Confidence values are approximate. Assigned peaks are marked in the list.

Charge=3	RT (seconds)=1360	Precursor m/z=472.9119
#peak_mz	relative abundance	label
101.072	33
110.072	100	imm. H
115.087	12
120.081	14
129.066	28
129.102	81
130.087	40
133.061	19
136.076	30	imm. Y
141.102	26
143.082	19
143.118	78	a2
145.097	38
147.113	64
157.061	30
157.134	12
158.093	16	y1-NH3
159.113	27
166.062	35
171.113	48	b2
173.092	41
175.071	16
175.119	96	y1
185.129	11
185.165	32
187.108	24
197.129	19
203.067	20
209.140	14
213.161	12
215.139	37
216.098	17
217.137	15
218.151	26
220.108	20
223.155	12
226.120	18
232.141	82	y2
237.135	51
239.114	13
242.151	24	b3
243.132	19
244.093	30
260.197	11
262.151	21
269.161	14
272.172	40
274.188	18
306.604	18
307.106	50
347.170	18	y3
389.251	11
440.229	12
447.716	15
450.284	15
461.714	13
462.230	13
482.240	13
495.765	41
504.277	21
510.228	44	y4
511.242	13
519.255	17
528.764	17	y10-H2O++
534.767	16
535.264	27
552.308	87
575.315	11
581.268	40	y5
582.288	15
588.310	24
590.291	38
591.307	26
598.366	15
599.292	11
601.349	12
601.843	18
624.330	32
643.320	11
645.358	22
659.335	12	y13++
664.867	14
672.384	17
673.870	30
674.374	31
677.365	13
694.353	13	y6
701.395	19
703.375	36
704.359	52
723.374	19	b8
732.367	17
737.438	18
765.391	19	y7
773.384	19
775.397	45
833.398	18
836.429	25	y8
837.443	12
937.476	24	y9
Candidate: VAATHTAALAYDGR - 0.99
Mods: none | Error: -1.3 ppm | Intensity explained: 26% | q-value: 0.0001 | Observed mass: 1415.714 Da | Order not fixed by the main ion series: T4-H5

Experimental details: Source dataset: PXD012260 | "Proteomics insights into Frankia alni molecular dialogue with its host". The sample under study is from Frankia alni ACN14a. Digested with trypsin. Which instrument? Q Exactive.